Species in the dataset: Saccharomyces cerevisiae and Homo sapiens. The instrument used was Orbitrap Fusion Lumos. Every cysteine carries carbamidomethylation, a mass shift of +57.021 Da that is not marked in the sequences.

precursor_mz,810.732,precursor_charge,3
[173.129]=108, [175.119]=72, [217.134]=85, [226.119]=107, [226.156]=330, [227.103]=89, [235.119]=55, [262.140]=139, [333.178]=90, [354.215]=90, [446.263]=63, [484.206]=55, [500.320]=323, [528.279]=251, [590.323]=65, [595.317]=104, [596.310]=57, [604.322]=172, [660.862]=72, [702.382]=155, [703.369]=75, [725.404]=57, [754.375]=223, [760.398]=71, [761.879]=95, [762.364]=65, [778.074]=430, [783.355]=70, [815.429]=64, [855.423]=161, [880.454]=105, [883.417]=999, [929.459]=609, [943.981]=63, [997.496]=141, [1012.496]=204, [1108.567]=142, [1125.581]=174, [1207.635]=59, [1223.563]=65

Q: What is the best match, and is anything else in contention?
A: RLEEPEEPKVLT[+79.9663]PEEQLADK [99%]

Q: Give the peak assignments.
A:
  883.417 b7
  929.459 y8
  778.074 precursor-H3PO4+++
  226.156 PK internal
  528.279 b4
  754.375 b6
  1012.496 y9-H3PO4
  1125.581 y10-H3PO4
  604.322 b10++
  855.423 a7
  702.382 b12-H3PO4++
  1108.567 b9
  262.140 y2
  595.317 b10-H2O++
  333.178 y3
  227.103 EP internal
  703.369 y6
  660.862 b11++
  1223.563 y10
  815.429 b14-H3PO4++
  446.263 y4
  943.981 b16-H3PO4++
  1207.635 b10
  725.404 y13-H3PO4++
  484.206 PEEQ internal

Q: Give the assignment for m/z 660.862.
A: The peak at m/z 660.862 comes from b11++, that is, the first 11 residues (RLEEPEEPKVL), charge 2+.

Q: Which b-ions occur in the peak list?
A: b4, b6, b7, b9, b10 and b11.